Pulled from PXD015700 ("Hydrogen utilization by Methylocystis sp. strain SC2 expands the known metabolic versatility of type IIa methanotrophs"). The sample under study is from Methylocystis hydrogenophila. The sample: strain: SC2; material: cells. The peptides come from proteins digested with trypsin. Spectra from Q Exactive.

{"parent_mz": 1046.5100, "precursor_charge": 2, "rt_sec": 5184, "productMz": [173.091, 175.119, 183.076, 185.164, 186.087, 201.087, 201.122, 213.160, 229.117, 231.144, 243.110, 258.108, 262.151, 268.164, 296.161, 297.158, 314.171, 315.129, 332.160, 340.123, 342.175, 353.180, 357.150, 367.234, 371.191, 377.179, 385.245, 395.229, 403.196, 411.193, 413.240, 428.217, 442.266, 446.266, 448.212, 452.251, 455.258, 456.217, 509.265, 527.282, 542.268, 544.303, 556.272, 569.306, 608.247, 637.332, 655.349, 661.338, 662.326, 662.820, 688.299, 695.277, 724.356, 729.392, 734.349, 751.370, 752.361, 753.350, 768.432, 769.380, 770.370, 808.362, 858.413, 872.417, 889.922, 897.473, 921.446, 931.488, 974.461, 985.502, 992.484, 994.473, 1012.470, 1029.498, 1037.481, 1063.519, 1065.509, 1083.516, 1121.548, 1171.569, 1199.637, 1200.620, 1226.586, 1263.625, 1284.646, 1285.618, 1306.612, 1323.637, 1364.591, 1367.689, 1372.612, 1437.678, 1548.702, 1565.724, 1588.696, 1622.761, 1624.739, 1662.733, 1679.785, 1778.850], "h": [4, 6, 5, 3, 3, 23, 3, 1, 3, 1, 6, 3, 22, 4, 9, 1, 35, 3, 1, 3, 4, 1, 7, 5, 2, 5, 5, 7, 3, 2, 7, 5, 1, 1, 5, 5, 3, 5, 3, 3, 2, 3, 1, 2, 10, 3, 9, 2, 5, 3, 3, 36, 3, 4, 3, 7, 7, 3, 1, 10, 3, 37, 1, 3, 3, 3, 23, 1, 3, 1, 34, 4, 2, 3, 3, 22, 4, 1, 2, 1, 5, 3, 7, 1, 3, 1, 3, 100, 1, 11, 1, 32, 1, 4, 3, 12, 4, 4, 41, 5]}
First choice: EALVGGQNPYAAILSC(+57.02)ADSR
ID confidence: 99%
Mods: carbamidomethylation on C16; Precursor mass error: -0.0 ppm; Explained intensity: 79%; Cleavages seen: 18 of 19; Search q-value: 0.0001; Stretches of unproven order: E1-A2
Ions assigned:
173.091  a2
175.119  y1
183.076  b2-H2O
185.164  int. LV-CO
186.087  int. GQ
201.087  b2
201.122  int. LS
213.160  int. LV
243.110  int. QN
262.151  y2
296.161  b3-H2O
314.171  b3
332.160  int. PYA
342.175  int. VGGQ
357.150  int. GGQN
377.179  y3
385.245  a4
395.229  b4-H2O
403.196  int. PYAA
413.240  b4
448.212  y4
452.251  b5-H2O
527.282  b6
608.247  y5
637.332  b7-H2O
662.326  y12 2+
695.277  y6
751.370  b8-H2O
752.361  b8-NH3
769.380  b8
808.362  y7
889.922  y17 2+
921.446  y8
992.484  y9
1012.470  b10-NH3
1029.498  b10
1063.519  y10
1083.516  b11-NH3
1171.569  b12
1226.586  y11
1306.612  y12-NH3
1323.637  y12
1437.678  y13
1548.702  y14-NH3
1565.724  y14
1622.761  y15
1679.785  y16
1778.850  y17